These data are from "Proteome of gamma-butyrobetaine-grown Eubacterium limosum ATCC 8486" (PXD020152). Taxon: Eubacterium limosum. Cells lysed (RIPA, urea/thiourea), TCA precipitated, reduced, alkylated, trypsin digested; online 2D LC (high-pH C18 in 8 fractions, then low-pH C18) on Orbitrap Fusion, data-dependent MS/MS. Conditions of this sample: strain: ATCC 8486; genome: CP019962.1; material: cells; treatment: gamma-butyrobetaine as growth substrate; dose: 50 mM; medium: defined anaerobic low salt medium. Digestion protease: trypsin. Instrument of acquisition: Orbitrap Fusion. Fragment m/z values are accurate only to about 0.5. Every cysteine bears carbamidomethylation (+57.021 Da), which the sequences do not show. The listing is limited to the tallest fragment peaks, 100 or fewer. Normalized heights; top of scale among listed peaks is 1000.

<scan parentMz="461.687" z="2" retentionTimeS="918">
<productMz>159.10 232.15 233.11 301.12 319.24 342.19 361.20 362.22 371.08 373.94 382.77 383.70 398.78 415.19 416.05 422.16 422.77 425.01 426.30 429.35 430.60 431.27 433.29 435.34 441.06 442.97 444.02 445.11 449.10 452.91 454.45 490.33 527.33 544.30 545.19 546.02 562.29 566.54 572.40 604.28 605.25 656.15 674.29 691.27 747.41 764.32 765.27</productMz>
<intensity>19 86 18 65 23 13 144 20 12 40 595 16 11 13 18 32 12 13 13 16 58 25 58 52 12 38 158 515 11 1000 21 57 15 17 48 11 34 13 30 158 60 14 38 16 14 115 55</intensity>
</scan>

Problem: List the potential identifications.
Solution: GTCNEEGR, probability 0.99

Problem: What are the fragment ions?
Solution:
m/z 452.91: prec-18^2
m/z 382.77: y6^2
m/z 604.28: y5
m/z 361.20: y3
m/z 764.32: y6
m/z 232.15: y2
m/z 301.12: b3-18
m/z 605.25: y5 isotope
m/z 490.33: y4
m/z 765.27: y6 isotope
m/z 545.19: b5-17
m/z 674.29: b6-17
m/z 562.29: b5
m/z 319.24: b3
m/z 362.22: y3 isotope
m/z 546.02: b5-17 isotope

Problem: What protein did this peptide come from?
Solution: Trimethylamine methyltransferase (B2M23_02255, A0AAC9QRJ9), residues 432 to 439 (other genes whose proteins hold it: 1).

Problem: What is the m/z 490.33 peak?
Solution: That's y4 at m/z 490.33, in other words the last 4 residues (EEGR), charge 1+.

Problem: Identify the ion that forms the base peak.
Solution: For m/z 452.91, the assignment is prec-18^2: the whole peptide after loss of water.

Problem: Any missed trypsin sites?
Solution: There are none.